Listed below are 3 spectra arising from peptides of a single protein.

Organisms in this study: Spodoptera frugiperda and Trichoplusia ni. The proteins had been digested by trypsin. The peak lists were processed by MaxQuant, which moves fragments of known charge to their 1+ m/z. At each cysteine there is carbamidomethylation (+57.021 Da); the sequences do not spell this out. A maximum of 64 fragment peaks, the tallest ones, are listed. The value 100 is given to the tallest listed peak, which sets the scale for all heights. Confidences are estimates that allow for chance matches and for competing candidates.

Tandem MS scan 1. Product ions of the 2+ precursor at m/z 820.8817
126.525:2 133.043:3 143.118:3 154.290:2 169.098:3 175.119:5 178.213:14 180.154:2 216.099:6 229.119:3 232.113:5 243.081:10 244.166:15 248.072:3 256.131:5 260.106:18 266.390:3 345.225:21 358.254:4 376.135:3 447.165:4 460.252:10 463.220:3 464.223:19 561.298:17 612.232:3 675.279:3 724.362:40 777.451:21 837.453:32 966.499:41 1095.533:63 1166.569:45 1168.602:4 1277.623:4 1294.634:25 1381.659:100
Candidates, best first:
  VCSQAEELYTDAVR | very strong
Ions assigned: 175.119 y1; 345.225 y3; 460.252 y4; 561.298 y5; 724.362 y6; 837.453 y7; 966.499 y8; 1095.533 y9; 1166.569 y10; 1294.634 y11; 1381.659 y12; 260.106 b2; 675.279 b6; 232.113 a2; 216.099 SQ internal; 248.072 CS internal; 447.165 CSQA internal; 133.043 imm C(cam)

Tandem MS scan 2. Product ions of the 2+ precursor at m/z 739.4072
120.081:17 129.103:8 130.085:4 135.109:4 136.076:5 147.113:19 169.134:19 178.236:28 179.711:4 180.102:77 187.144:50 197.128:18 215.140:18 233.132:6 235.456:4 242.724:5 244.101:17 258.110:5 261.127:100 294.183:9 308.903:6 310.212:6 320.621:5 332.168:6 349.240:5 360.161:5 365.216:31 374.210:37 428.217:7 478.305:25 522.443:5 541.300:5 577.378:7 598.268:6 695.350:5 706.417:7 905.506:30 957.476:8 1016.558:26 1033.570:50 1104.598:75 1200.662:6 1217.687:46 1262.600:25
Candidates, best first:
  LM(ox)LAQAQEVIAFK | very strong
Ions assigned: 147.113 y1; 294.183 y2; 365.216 y3; 478.305 y4; 577.378 y5; 706.417 y6; 905.506 y8; 1033.570 y9; 1104.598 y10; 1217.687 y11; 261.127 b2; 374.210 b3; 129.103 y1-H2O; 130.085 y1-NH3; 1016.558 y9-NH3; 1200.662 y11-NH3; 197.128 b2-CH4SO; 310.212 b3-CH4SO; 233.132 a2; 258.110 QE internal; 428.217 AQEV internal; 120.081 imm F

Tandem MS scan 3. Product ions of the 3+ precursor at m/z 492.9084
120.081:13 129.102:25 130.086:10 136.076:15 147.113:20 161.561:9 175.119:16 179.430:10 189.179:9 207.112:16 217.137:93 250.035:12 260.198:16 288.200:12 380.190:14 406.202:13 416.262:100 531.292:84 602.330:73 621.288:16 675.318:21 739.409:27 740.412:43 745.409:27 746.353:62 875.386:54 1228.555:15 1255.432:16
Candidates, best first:
  M(ox)LREEAEADGALR | very strong
Ions assigned: 175.119 y1; 288.200 y2; 416.262 y4; 531.292 y5; 602.330 y6; 406.202 y11³⁺; 675.318 b5; 746.353 b6; 875.386 b7

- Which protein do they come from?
  Programmed cell death 6-interacting protein (LOC113493341, A0A7E5VFQ6, Trichoplusia ni).

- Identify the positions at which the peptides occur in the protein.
  LMLAQAQEVIAFK (201-213), VCSQAEELYTDAVR (227-240), MLREEAEADGALR (471-483).

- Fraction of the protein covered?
  40 of 850 residues, which is 5%.